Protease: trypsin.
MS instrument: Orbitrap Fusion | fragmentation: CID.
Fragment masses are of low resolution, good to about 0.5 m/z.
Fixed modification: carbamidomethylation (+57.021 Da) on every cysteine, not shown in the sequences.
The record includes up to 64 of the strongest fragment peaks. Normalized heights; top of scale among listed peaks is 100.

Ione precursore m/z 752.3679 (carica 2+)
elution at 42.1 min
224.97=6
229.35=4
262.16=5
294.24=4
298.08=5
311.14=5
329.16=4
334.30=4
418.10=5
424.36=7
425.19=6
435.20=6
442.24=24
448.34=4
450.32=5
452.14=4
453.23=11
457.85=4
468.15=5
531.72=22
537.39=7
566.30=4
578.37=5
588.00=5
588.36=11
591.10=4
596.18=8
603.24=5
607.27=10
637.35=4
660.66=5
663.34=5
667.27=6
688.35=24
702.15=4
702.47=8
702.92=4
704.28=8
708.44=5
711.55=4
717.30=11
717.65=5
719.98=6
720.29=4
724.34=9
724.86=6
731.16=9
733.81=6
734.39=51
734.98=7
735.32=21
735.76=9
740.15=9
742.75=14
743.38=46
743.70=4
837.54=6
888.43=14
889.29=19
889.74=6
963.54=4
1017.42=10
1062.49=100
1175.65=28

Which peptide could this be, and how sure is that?
QTVLPGANDASTSSR
Confidence: 0.99
Also possible: none close

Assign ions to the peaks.
262.16: y(2)
311.14: b(3)-H2O
329.16: b(3)
424.36: b(4)-H2O
442.24: b(4)
450.32: y(4)
531.72: y(11) 2+
537.39: y(5)
578.37: b(6)-H2O
588.36: y(12) 2+
667.27: b(7)
688.35: y(14) 2+
743.38: precursor-H2O 2+
1062.49: y(11)
1175.65: y(12)

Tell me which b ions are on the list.
b3, b4 and b7.

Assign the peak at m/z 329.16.
Assignment for m/z 329.16: b(3), i.e. the first 3 residues (QTV), charge 1+.

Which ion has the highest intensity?
The annotation at m/z 1062.49 is y(11), which stands for the last 11 residues (PGANDASTSSR), charge 1+.